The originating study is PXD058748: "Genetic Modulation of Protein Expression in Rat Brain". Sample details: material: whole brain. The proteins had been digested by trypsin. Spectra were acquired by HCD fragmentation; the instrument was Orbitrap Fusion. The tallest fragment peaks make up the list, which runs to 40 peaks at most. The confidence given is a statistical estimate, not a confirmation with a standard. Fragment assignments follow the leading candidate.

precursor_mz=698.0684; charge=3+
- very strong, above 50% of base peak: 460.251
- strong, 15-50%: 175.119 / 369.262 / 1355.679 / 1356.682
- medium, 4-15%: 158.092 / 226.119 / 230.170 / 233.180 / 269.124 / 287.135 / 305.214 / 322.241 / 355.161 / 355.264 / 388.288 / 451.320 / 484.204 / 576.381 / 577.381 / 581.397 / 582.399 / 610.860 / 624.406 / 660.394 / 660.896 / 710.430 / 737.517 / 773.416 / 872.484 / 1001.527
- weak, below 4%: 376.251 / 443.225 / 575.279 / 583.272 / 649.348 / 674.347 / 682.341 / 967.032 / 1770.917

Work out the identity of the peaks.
{"158.092": "y1-NH3", "175.119": "y1", "226.119": "int PQ", "287.135": "y2-NH3", "305.214": "whole tag", "355.161": "int PQE", "369.262": "b1++", "443.225": "y4-NH3", "460.251": "y4", "484.204": "int PQEE", "575.279": "y5", "583.272": "int PQEEV", "610.860": "b5++", "660.394": "b6++", "660.896": "b6++ iso1", "674.347": "y6", "682.341": "int PQEEVV", "737.517": "b1", "773.416": "y7", "872.484": "y8", "1001.527": "y9", "1355.679": "y12", "1356.682": "y12 iso1"}

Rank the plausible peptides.
[TMTpro]-K[TMTpro]PQEEVVVDGVER
Estimated probability: 99%
Competing matches: none close

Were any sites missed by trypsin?
No.

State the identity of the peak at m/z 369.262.
m/z 369.262 represents b1++, namely the first residue (K), charge 2+.

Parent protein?
G protein-coupled receptor associated sorting protein 2 (Gprasp2, D4A542), residues 17 to 29.

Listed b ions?
b1, b5 and b6.